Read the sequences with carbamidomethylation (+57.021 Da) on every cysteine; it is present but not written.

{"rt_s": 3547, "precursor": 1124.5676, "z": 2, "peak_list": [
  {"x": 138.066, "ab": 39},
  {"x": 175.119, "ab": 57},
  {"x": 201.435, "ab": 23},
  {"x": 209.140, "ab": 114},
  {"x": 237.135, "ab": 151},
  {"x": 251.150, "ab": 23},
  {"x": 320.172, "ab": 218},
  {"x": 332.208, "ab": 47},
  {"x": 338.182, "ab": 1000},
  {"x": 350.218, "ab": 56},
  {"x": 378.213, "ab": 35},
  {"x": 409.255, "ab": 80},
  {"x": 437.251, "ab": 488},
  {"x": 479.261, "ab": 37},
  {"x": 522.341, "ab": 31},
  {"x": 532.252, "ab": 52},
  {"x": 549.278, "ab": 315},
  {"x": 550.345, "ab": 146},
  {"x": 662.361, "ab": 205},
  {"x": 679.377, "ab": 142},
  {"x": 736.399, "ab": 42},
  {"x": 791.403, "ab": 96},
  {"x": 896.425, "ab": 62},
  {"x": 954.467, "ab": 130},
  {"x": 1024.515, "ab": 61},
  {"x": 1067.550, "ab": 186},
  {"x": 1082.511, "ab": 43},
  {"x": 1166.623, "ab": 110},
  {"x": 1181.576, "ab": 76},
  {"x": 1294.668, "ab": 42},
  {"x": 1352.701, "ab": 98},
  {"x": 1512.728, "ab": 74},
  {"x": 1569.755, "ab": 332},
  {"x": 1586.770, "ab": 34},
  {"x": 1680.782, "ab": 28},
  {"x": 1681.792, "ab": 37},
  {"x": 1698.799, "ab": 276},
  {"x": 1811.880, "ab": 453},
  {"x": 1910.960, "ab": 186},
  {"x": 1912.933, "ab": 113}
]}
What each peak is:
175.119,y1 +R
549.278,y4 +PNY
662.361,y5 +L
791.403,y6 +E
954.467,y7 +Y
1067.550,y8 +L
1166.623,y9 +V
1352.701,y10 +W
1512.728,y11 +C
1569.755,y12 +G
1698.799,y13 +E
1811.880,y14 +L
1024.515,y16++ +HV
338.182,b3 +SLH
437.251,b4 +V
679.377,b6 +LE
736.399,b7 +G
896.425,b8 +C
1082.511,b9 +W
1181.576,b10 +V
1294.668,b11 +L
1586.770,b13 +YE
1910.960,b16 +LPN
532.252,y4-NH3
1680.782,y13-H2O
320.172,b3-H2O
409.255,a4
209.140,HV-CO internal
237.135,HV internal
251.150,LH internal
350.218,LHV internal
479.261,HVLE internal
1681.792,y13-H2O iso1
Likeliest peptide: SLHVLEGCWVLYELPNYR
Conf.: 99%
Next best: -
Chemical formula: C104H154N26O28S | Precursor error: +2.7 ppm | Matched intensity: 92% | Bonds covered: 15 of 17 | Protein's organism: Homo sapiens

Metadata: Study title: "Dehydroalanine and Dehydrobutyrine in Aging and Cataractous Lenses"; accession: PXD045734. The analysed material came from Homo sapiens. The sample: material: lens fiber cells; extract: urea-insoluble fraction; lens region: cortex. The sample was digested using trypsin. Acquisition: HCD on Q Exactive.